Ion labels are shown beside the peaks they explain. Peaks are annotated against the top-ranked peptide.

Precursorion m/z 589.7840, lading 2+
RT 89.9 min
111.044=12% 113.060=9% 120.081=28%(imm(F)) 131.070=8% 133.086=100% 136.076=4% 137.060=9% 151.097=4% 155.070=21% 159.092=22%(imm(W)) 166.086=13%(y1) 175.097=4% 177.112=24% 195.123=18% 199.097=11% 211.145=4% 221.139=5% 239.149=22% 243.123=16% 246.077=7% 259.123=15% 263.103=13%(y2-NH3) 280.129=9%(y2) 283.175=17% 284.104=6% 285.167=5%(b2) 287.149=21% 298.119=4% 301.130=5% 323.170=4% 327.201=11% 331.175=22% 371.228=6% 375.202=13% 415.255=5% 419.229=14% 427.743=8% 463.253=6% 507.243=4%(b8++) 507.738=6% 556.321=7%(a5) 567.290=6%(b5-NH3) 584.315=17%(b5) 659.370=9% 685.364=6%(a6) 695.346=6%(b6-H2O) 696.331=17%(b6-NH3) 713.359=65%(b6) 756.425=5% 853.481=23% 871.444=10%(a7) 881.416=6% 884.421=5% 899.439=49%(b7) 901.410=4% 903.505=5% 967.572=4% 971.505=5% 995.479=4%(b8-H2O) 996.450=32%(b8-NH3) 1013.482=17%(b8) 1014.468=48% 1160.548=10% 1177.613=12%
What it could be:
  QREGIEWNF	0.99
Mods: none; Formula: C53H75N15O16; Explained intensity: 37%; Bonds covered: 5 of 8

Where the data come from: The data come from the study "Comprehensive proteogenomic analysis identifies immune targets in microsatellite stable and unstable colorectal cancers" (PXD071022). The sample material stems from Homo sapiens. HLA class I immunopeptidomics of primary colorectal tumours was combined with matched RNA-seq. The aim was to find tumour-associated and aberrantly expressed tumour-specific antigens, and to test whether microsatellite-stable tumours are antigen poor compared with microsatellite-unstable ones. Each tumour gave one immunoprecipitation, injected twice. The sample: material: primary tumor tissue (colon); clinical group: colorectal adenocarcinoma; extract: HLA class I peptides (W6/32 immunoprecipitation). The spectra come from peptides that were not subjected to protease digestion. Instrument | Orbitrap Ascend.